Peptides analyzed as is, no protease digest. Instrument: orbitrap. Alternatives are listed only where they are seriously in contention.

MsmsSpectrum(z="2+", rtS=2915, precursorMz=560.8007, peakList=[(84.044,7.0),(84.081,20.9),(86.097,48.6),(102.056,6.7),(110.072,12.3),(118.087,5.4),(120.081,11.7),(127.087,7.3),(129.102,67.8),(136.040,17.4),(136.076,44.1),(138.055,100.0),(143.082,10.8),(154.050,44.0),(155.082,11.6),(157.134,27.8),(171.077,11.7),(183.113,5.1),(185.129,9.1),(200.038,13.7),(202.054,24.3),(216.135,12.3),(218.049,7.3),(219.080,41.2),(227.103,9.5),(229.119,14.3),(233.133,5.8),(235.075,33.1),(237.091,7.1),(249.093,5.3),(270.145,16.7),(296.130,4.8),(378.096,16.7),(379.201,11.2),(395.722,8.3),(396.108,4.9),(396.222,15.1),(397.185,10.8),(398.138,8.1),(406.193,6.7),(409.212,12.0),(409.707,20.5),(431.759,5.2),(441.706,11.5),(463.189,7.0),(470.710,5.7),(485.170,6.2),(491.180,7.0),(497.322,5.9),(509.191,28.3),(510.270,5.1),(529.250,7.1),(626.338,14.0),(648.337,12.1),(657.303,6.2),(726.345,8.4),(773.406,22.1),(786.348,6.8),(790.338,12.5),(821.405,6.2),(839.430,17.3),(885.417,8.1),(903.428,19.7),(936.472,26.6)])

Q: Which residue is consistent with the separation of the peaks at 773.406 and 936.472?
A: Gap 163.066: tyrosine (Y), residue mass 163.063.

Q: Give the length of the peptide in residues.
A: 9 residues long.

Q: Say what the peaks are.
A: imm(Q-NH3) at 84.044, imm(L/I) at 86.097, imm(H) at 110.072, y1+ at 118.087, imm(F) at 120.081, imm(Y) at 136.076, a2+ at 157.134, b2+ at 185.129, y2-NH3+ at 229.119, y5+ at 626.338, y6+ at 773.406, y7+ at 936.472

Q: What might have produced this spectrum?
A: ALYFSRHQV, almost certain, 99%

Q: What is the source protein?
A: Neuropilin-2 (NRP2, O60462), residues 12 to 20.